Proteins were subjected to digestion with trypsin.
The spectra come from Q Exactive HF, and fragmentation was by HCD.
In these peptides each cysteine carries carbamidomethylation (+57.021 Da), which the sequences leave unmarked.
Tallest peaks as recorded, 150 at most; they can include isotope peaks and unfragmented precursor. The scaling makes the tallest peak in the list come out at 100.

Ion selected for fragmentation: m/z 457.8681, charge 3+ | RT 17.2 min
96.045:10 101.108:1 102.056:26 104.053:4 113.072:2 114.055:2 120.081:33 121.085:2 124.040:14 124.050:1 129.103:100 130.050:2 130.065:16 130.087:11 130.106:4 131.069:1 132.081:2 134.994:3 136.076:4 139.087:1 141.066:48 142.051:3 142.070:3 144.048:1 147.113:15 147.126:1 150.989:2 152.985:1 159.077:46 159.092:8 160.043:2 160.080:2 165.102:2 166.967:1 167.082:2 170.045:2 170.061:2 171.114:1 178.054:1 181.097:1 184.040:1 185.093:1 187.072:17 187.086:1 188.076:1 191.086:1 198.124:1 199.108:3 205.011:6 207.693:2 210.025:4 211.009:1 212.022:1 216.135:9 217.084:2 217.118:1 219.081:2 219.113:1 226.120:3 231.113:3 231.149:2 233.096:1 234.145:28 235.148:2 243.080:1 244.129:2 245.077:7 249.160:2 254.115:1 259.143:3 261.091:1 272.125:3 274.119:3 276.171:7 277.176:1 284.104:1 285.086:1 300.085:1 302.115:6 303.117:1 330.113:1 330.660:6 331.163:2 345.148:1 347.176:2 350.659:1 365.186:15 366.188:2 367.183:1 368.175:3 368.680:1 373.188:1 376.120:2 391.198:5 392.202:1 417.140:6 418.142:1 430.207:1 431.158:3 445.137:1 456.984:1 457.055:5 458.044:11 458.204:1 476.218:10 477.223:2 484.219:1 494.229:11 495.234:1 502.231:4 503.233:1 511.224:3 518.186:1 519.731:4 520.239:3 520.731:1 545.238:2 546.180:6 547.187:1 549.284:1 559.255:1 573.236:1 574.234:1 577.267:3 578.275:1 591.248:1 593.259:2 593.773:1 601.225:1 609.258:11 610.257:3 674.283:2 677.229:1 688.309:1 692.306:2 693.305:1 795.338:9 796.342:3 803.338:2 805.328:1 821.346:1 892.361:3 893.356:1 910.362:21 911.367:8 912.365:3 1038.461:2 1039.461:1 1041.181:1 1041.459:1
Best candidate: GEFKDWDEMSK - very strong
Precursor error: +0.9 ppm
Bonds covered: 9 of 10
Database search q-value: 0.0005
Observed mass: 1370.582 Da
Fragment matches: 147.113 y1, 234.145 y2, 365.186 y3, 494.229 y4, 609.258 y5, 795.338 y6, 910.362 y7, 1038.461 y8, 519.731 y8 2+, 187.072 b2, 577.267 b5, 129.103 y1-H2O, 130.087 y1-NH3, 216.135 y2-H2O, 217.118 y2-NH3, 347.176 y3-H2O, 476.218 y4-H2O, 591.248 y5-H2O, 892.361 y7-H2O, 511.224 y8-NH3 2+, 559.255 b5-H2O, 159.077 a2, 191.086 internal MS-CO, 217.084 internal DE-CO, 219.081 internal MS, 233.096 internal EM-CO, 243.080 internal EM-H2O, 244.129 internal KD, 245.077 internal DE, 261.091 internal EM, 274.119 internal DW-CO, 276.171 internal FK, 302.115 internal DW, 376.120 internal DEM, 391.198 internal FKD, 417.140 internal DWD, 430.207 internal KDW, 431.158 internal WDE, 520.239 internal EFKD, 545.238 internal KDWD, 546.180 internal DWDE, 101.108 imm. K, 102.056 imm. E, 104.053 imm. M, 120.081 imm. F, 159.092 imm. W, 121.085 imm. F isotope, 160.080 a2 isotope, 188.076 b2 isotope, 235.148 y2 isotope, 277.176 internal FK isotope, 303.117 internal DW isotope, 366.188 y3 isotope, 392.202 internal FKD isotope, 418.142 internal DWD isotope, 477.223 y4-H2O isotope, 495.234 y4 isotope, 547.187 internal DWDE isotope, 578.275 b5 isotope, 610.257 y5 isotope, 796.342 y6 isotope, 893.356 y7-H2O isotope, 911.367 y7 isotope, 912.365 y7 2nd isotope, 1039.461 y8 isotope